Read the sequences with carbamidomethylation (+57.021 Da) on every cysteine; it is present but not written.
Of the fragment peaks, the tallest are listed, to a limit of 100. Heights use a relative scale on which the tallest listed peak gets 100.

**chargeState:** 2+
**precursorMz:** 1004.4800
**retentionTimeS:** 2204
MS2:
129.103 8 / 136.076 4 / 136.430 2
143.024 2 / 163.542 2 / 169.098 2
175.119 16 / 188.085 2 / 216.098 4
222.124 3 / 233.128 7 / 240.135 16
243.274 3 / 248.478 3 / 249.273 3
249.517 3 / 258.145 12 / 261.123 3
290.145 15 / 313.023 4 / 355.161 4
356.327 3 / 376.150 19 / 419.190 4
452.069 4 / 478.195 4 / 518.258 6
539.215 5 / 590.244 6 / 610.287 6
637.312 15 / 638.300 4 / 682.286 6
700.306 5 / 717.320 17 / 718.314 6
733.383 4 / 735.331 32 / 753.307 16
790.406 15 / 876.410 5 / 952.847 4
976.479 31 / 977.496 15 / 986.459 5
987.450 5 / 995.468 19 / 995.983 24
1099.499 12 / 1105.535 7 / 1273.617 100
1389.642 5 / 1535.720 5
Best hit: EKTNFDPAEWGSKVEDR
P(correct): 90%
Molecular formula: C87H130N24O31 | Monoisotopic mass: 2006.9334 Da | Error: +6.0 ppm | Share of listed intensity explained: 62% | Backbone bonds with an ion: 11 of 16 | Species: Homo sapiens
Fragment annotation: 175.12 [y1], 290.15 [y2], 419.19 [y3], 518.26 [y4], 733.38 [y6], 790.41 [y7], 976.48 [y8], 1105.54 [y9], 1273.62 [y11], 637.31 [y11++], 1535.72 [y13], 258.15 [b2], 735.33 [b6], 240.14 [b2-H2O], 717.32 [b6-H2O], 718.31 [b6-NH3], 995.47 [prec-H2O++], 169.10 [int PA], 216.10 [int TN], 478.20 [int TNFD]

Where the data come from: Organism of origin: Homo sapiens. The protease here was trypsin. Fragment ions were generated by HCD.